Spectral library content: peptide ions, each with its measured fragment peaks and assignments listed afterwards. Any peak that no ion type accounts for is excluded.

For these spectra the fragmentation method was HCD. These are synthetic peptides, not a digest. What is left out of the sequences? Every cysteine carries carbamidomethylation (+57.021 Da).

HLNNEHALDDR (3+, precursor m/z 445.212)
(110.0711,100) immonium H
(290.1454,50) y2+
(589.2919,40) y5+
(608.2767,30) b5+
(175.1187,27) y1+
(518.2560,23) y4+
(223.1553,22) a2+
(373.1737,22) b6++
(251.1496,21) b2+
(726.3508,12) y6+
(363.6801,10) y6++
(479.2366,9) b4+
(408.6906,9) b7++
(405.1729,8) y3+
(580.2795,7) a5+
(599.2902,6) y10++ iso1
(347.1803,6) b3-H2O+
(542.2475,5) y9++
(365.1948,5) b3+
(598.7883,4) y10++
(485.2250,4) y8++
(273.1190,4) y2-NH3+
(209.1040,4) internal HA
(495.1968,4) internal NNEH
(158.0924,3) y1-NH3+
(239.1143,3) internal EH-CO
(267.1081,3) internal EH
(591.2551,3) b5-NH3+
(522.7411,3) b9++
(229.0933,3) internal NN
(102.0546,3) immonium E
(388.1449,3) y3-NH3+
(533.7352,3) y9-NH3++
(228.1335,3) internal LN
(451.2412,3) a4+
(855.3917,2) y7+
Match confidence: high

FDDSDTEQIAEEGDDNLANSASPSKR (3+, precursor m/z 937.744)
(880.9062,100) y17++
(120.0809,43) immonium F
(1001.4778,38) y19++
(1116.5262,34) y21++
(845.3879,31) y16++
(1066.0007,30) y20++
(1275.0657,30) y24++
(263.1026,29) b2+
(1174.0441,22) y22++
(780.8668,22) y15++
(1217.5570,22) y23++
(378.1289,21) b3+
(992.9690,20) y19-NH3++
(235.1076,20) a2+
(846.4352,18) y8+
(917.4838,18) y9+
(716.3452,17) y14++
(487.2982,16) y4+
(931.7419,14) precursor-H2O+++
(580.1874,14) b5+
(1332.5800,13) y25++
(574.3304,12) y5+
(1051.4193,11) b9+
(732.4000,10) y7+
(465.1621,9) b4+
(872.3964,8) y17-NH3++
(810.2791,8) b7+
(792.2682,8) b7-H2O+
(681.2361,8) b6+
(663.2228,7) b6-H2O+
(1266.5575,7) y24-NH3++
(630.3227,7) y12++
(175.1191,7) y1+
(992.4764,6) y19-H2O++
(1057.4946,6) y20-NH3++
(459.2438,6) y9++
(1144.6117,6) y11+
(645.3658,6) y6+
(562.1740,6) b5-H2O+
(1033.4111,6) b9-H2O+
(836.8881,6) y16-H2O++ iso1
(572.8076,6) y11++
(928.9388,6) y18-NH3++
(836.3845,5) y16-H2O++
(871.8995,5) y17-H2O++
(1108.0116,5) y21-NH3++
(423.7254,5) y8++
(1122.4559,5) b10+
(318.0927,4) internal DDS
(1056.9939,4) y20-H2O++
(447.1499,4) b4-H2O+
(1259.6279,4) y12+
(1209.0464,4) y23-NH3++
Match confidence: high

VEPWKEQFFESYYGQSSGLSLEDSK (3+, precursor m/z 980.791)
(136.0758,100) immonium Y
(201.1234,58) a2+
(120.0809,52) immonium F
(678.3302,45) y6+
(234.1448,43) y2+
(229.1181,36) b2+
(1022.5028,32) y10+
(478.2132,29) y4+
(284.1389,28) internal PW
(935.4695,27) y9+
(1207.5765,27) y12+
(591.2975,25) y5+
(349.1746,24) y3+
(848.4364,22) y8+
(256.1446,22) internal PW-CO
(129.1024,22) y1-H2O+
(412.2365,16) internal PWK
(460.2048,14) y4-H2O+
(816.4039,14) internal PWKEQF
(223.1077,13) internal SY-CO
(277.1178,13) internal FE
(541.2774,12) internal EPWK
(147.1130,12) y1+
(267.1494,11) internal FF-CO
(669.3391,11) internal PWKEQ
(186.0874,10) internal GQ
(468.2407,9) y9++
(1370.6370,9) y13+
(258.1453,9) internal KE
(660.3243,9) y6-H2O+
(791.4127,9) y7+
(445.1891,7) internal SLED
(1133.5276,7) y11-NH3+
(216.1340,7) y2-H2O+
(1004.4880,7) y10-H2O+
(295.1439,7) internal FF
(345.1791,7) internal SSGL
(346.1413,6) internal FES-H2O
(221.0925,6) internal YG
(315.1811,6) internal WK
(364.1526,6) internal FES
(249.1236,6) internal FE-CO
(331.1626,6) y3-H2O+
(243.1348,5) internal LE
(386.2025,5) internal KEQ
(533.2699,5) internal KEQF
(130.0856,5) y1-NH3+
(251.1029,5) internal SY
Match confidence: high

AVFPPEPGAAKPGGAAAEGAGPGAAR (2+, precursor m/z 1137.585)
(1209.5962,100) y15+
(978.9982,48) y23++
(324.1550,44) internal PPE
(1633.8354,27) y20+
(297.1565,26) internal PGAA
(120.0809,23) immonium F
(656.3487,22) y8+
(425.2531,21) internal PGAAK
(817.4275,21) y20++
(226.1187,19) internal PGA
(171.1131,13) b2+
(1337.6832,12) y16+
(195.1125,10) internal PP
(1859.9305,10) y22+
(175.1187,10) y1+
(1408.7246,10) y17+
(549.2675,8) internal PPEPGA
(930.9678,8) y22++ iso1
(143.1169,7) a2+
(245.1272,7) internal FP
(217.1324,7) internal FP-CO
(528.2897,7) y6+
(227.1008,6) internal PE
(1112.5428,6) y14+
(471.2201,6) internal FPPE
(1192.5682,6) y15-NH3+
(318.1802,6) b3+
(200.1386,6) internal AK
(669.3435,6) y16++
(856.4246,6) y10+
(300.1682,5) b3-H2O+
(930.4603,5) y22++
(969.9820,4) y23-H2O++
(523.2482,4) internal PEPGAA
(785.3969,4) y9+
(927.4647,4) y11+
(605.2994,4) y15++
(1616.8114,4) y20-NH3+
(354.1772,4) internal PGGAA
(102.0544,4) immonium E
(283.1402,4) internal PGGA
(454.2393,3) y5-NH3+
(1055.5160,3) y13+
Match confidence: high

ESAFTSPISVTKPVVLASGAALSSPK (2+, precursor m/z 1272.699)
(1296.7535,100) y14+
(244.1653,39) y2+
(1264.2002,35) precursor-NH3++
(961.5721,34) y20++
(1525.8989,34) y16+
(331.1972,24) y3+
(605.2544,23) b6-H2O+
(888.4766,22) y10+
(1263.6985,20) precursor-H2O++
(1424.8414,19) y15+
(418.2289,19) y4+
(626.3871,18) internal PISVTK
(1001.5542,18) y11+
(1711.9861,16) y18+
(531.3091,13) y5+
(288.1191,13) b3+
(1005.0840,12) y21++
(1922.1263,12) y20+
(518.2232,12) b5-H2O+
(1100.6392,12) y12+
(129.1016,11) y1-H2O+
(407.1907,11) internal SAFT
(730.4066,11) y8+
(498.2912,11) internal PISVT
(270.1071,10) b3-H2O+
(817.4420,10) y9+
(623.2682,10) b6+
(1129.1443,10) y23++
(1055.5925,9) y22++
(1624.9515,9) y17+
(120.0798,9) immonium F
(856.4934,9) y18++
(397.2446,9) internal PISV
(230.1496,9) internal TK
(1102.5320,8) b11-H2O+
(147.1124,7) y1+
(602.3526,7) y6+
(298.1765,7) internal SPI
(211.1435,7) internal PI
(280.1668,6) internal SPI-H2O
(833.4113,6) b8+
(226.1544,6) y2-H2O+
(585.3192,6) y6-NH3+
Match confidence: high